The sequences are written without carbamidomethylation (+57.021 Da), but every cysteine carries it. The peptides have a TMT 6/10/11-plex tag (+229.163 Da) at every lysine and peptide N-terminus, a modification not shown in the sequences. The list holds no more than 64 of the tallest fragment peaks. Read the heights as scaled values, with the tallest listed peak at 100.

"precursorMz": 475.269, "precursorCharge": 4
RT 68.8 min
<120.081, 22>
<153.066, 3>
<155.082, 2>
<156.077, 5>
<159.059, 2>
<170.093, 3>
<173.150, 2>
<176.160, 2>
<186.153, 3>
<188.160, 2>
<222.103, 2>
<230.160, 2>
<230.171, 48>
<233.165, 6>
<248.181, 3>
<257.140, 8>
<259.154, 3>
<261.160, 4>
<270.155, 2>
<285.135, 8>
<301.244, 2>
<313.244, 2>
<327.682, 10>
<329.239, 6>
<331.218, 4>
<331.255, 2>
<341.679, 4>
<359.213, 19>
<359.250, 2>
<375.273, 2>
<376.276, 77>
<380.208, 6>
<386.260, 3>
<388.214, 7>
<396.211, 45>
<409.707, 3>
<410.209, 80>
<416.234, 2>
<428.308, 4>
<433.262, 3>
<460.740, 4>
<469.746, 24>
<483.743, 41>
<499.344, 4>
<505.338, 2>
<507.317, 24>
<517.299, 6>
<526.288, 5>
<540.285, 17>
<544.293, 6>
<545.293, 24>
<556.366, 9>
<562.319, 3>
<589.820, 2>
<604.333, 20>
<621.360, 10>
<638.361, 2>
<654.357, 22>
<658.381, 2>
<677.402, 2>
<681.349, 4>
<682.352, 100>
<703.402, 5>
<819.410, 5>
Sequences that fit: {"EWHHFLVVNMK": 0.99}
Mods: only the fixed ones
Molecular formula: C84[13C]8H138N20[15N]2O19S
Calculated monoisotopic mass: 1897.0438 Da
Share of listed intensity explained: 73%
Bond coverage: 10 of 10
Observed mass: 1897.047 Da
Order not fixed by the main ion series: none
Assigned peaks: 120.081 (imm F), 230.171 (cleaved tag), 233.165 (internal-FL-CO), 257.140 (internal-HF-CO), 261.160 (internal-FL), 285.135 (internal-HF), 331.218 (a1), 341.679 (b3++), 359.213 (b1), 359.250 (y1-NH3), 376.276 (y1), 410.209 (b4++), 483.743 (b5++), 507.317 (y2), 517.299 (a2), 540.285 (b6++), 545.293 (b2), 589.820 (b7++), 604.333 (y3-NH3), 621.360 (y3), 654.357 (a3), 682.352 (b3), 703.402 (y4-NH3), 819.410 (b4)

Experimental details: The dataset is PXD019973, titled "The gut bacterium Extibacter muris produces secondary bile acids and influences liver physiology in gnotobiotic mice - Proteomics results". Source organism: Mus musculus. Sample conditions: material: liver. The digestion used trypsin. Mass spectrometer: Q Exactive HF.